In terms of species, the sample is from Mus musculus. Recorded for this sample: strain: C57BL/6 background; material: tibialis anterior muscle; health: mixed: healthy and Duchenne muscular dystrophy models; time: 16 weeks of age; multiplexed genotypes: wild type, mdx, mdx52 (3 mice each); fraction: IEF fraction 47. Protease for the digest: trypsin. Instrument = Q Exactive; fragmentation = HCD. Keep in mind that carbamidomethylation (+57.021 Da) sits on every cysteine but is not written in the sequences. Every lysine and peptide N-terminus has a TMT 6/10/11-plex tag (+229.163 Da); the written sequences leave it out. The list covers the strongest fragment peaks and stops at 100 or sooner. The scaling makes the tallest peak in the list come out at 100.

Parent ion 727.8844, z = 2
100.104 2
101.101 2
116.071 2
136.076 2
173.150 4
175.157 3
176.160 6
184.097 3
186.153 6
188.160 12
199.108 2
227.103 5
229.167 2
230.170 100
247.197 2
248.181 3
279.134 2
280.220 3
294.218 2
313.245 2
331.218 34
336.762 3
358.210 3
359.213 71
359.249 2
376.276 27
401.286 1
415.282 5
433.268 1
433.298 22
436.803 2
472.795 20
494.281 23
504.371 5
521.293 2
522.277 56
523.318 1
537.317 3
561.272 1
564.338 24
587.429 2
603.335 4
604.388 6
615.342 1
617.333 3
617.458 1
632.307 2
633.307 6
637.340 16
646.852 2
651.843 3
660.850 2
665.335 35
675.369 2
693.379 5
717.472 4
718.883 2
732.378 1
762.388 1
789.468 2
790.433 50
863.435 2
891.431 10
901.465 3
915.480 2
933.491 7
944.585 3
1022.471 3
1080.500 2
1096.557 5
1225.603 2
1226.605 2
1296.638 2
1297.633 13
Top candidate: EYE[Methyl]PEMGK
Reliability: good
Mods: methylation on E3
Formula: C59[13C]8H105N11[15N]2O20S
Precursor mass error: +1.0 ppm
Intensity explained: 75%
Backbone bonds with an ion: 7 of 7
Residues whose order the peaks leave open: none
What each peak is:
ion	m/z
imm Y	136.08
internal PE-CO	199.11
internal PE	227.10
whole tag	230.17
a1	331.22
b1	359.21
y1-NH3	359.25
y1	376.28
y2	433.30
a2	494.28
b2	522.28
y3	564.34
a3	637.34
b3	665.34
y4-H2O	675.37
y4	693.38
parent-H2O++	718.88
b4	762.39
y5	790.43
a5	863.44
b5	891.43
y6-H2O	915.48
y6	933.49
b6	1022.47
y7	1096.56